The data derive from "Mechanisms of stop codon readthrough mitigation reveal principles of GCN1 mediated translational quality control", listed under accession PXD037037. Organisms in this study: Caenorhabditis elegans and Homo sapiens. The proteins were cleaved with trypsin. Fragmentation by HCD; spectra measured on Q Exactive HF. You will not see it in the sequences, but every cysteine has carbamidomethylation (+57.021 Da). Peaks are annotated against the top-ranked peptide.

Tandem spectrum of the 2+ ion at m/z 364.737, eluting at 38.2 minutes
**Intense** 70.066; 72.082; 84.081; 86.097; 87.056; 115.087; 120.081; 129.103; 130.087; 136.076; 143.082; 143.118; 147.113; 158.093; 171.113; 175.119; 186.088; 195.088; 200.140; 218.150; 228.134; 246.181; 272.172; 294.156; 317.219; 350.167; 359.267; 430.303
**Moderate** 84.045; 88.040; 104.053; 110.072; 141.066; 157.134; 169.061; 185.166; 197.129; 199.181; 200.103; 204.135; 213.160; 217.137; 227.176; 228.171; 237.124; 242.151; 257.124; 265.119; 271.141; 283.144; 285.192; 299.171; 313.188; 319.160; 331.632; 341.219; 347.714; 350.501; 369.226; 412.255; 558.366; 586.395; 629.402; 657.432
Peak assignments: y1 147.113 | y2 246.181 | y3 359.267 | y4 430.303 | y6 558.366 | y7 629.402 | b2 171.113 | b3 242.151 | b4 299.171 | y1-H2O 129.103 | y1-NH3 130.087 | y2-H2O 228.171 | a2 143.118 | internal AAG 200.103 | internal AAGA 271.141 | internal AGAL 313.188 | internal GALV 341.219 | immonium V 72.082 | immonium K-NH3 84.081 | immonium L/I 86.097
Plausible peptides:
#1 VAAGALVK (99%)
Chemical formula: C33H61N9O9; Bonds covered: 7 of 7; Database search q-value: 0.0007; Protein match: Nematode polyprotein allergen related, post-translationnally cleaved, the diverse 14.5 kDa cleavage products bind lipids and retinol (164.6 kD) (Npa-1) (npa-1, G5EF32); Residues: 480-487; Protein's organism: Caenorhabditis elegans; Measured neutral mass: 727.459 Da; Residues whose order the peaks leave open: none